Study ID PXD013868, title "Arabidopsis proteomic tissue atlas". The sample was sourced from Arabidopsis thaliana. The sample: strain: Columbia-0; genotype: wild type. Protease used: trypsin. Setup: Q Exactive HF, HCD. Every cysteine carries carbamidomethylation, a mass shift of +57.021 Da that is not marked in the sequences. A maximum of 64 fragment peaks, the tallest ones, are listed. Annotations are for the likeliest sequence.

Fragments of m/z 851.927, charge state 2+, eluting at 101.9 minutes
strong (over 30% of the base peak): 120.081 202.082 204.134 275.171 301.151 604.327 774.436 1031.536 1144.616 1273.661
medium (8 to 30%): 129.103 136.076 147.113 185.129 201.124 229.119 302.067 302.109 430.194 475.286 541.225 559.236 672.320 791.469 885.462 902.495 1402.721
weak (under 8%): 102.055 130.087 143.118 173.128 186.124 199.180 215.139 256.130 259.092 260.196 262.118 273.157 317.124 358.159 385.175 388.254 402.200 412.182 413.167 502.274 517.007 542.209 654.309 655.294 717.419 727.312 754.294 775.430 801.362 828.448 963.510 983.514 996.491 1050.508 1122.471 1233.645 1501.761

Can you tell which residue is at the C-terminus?
The residue is lysine (K).

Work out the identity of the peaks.
147.113 is y1 +K, 204.134 is y2 +G, 275.171 is y3 +A, 388.254 is y4 +L, 475.286 is y5 +S, 604.327 is y6 +E, 717.419 is y7 +L, 774.436 is y8 +G, 902.495 is y9 +Q, 1031.536 is y10 +E, 1144.616 is y11 +L, 1273.661 is y12 +E, 1402.721 is y13 +E, 1501.761 is y14 +V, 202.082 is b2 +SN, 301.151 is b3 +V, 430.194 is b4 +E, 559.236 is b5 +E, 672.320 is b6 +L, 801.362 is b7 +E, 129.103 is y1-H2O, 130.087 is y1-NH3, 186.124 is y2-H2O, 885.462 is y9-NH3, 412.182 is b4-H2O, 413.167 is b4-NH3, 541.225 is b5-H2O, 542.209 is b5-NH3, 654.309 is b6-H2O, 655.294 is b6-NH3, 273.157 is a3, 402.200 is a4, 173.128 is int. SL-CO, 185.129 is int. LA, 201.124 is int. SL, 229.119 is int. VE, 259.092 is int. EE, 358.159 is int. VEE, 102.055 is immonium E

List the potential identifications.
SNVEELEQGLESLAGK
Est. probability: 99%

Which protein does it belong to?
Nuclear pore complex protein NUP214 (NUP214, F4I1T7), residues 764 to 779 (shared; other genes: 4).

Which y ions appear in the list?
y1, y2, y3, y4, y5, y6, y7, y8, y9, y10, y11, y12, y13 and y14.

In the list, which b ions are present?
b2, b3, b4, b5, b6 and b7.